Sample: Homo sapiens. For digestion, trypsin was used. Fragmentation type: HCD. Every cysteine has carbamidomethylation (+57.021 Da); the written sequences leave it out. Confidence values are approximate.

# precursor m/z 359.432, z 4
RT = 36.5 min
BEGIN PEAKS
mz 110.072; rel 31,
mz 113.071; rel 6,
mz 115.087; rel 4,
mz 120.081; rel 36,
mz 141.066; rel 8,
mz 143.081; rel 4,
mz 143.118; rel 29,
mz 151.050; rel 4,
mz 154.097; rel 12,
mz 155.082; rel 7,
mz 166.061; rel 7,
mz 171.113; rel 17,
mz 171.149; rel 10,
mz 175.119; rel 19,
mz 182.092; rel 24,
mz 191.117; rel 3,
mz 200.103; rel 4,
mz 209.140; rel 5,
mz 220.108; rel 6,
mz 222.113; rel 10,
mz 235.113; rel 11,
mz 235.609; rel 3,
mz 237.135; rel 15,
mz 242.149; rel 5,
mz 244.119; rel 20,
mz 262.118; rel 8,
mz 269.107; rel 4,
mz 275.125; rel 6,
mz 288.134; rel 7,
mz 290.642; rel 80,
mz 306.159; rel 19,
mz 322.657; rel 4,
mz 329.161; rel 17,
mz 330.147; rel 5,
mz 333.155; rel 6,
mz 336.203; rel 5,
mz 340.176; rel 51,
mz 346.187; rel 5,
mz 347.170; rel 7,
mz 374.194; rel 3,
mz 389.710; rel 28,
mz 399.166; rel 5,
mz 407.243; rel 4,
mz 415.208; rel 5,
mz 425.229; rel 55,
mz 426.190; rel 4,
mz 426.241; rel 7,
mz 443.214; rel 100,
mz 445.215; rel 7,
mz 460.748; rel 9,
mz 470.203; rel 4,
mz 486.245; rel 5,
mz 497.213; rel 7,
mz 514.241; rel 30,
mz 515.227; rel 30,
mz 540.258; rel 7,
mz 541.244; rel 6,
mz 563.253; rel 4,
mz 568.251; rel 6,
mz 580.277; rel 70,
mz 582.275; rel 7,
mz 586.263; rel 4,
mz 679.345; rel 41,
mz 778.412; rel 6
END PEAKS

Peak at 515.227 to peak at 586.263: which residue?
The match is alanine (A): gap 71.036, residue mass 71.037.

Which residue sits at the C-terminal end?
Arginine (R)

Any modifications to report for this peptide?
Yes, list cyclisation to pyroglutamate on the N-terminus.

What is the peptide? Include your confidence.
(-17.03)-QAFNAAAVVHHMR
Posterior probability: 99%

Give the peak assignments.
imm(H)	110.072
internal-AA-CO	115.087
imm(F)	120.081
internal-AA	143.081
internal-AV-CO	143.118
a(2)	155.082
internal-AV	171.113
y(1)	175.119
internal-VH-CO	209.140
y(3)²⁺	222.113
internal-VH	237.135
internal-AAV	242.149
internal-FN	262.118
internal-HM	269.107
internal-HH	275.125
y(4)²⁺	290.642
y(2)	306.159
b(3)	330.147
internal-AFN	333.155
internal-VVH	336.203
y(5)²⁺	340.176
internal-VHH	374.194
y(6)²⁺	389.710
internal-AVVH	407.243
y(7)²⁺	425.229
y(3)-NH3	426.190
y(3)	443.214
y(8)²⁺	460.748
b(5)-H2O	497.213
b(5)	515.227
y(4)-NH3	563.253
b(6)-H2O	568.251
y(4)	580.277
b(6)	586.263
y(5)	679.345
y(6)	778.412